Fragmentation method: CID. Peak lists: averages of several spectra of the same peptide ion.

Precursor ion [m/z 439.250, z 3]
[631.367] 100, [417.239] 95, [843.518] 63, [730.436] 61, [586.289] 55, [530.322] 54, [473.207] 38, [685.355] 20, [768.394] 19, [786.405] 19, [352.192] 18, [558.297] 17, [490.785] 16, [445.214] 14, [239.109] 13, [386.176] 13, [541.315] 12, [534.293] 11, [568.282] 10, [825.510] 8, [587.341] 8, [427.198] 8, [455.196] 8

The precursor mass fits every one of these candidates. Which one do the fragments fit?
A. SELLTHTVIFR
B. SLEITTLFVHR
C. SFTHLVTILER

Which one? C, SFTHLVTILER. Series b and y, matched ions: 0 for A, 1 for B and 10 for C.

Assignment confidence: 99%
Identified fragments: 239.109: internal-TH | 352.192: internal-THL | 386.176: internal-FTH | 417.239: y3 | 445.214: a4 | 455.196: b4-H2O | 473.207: b4 | 530.322: y4 | 541.315: y9^2 | 558.297: a5 | 568.282: b5-H2O | 586.289: b5 | 631.367: y5 | 685.355: b6 | 730.436: y6 | 768.394: b7-H2O | 786.405: b7 | 825.510: y7-H2O | 843.518: y7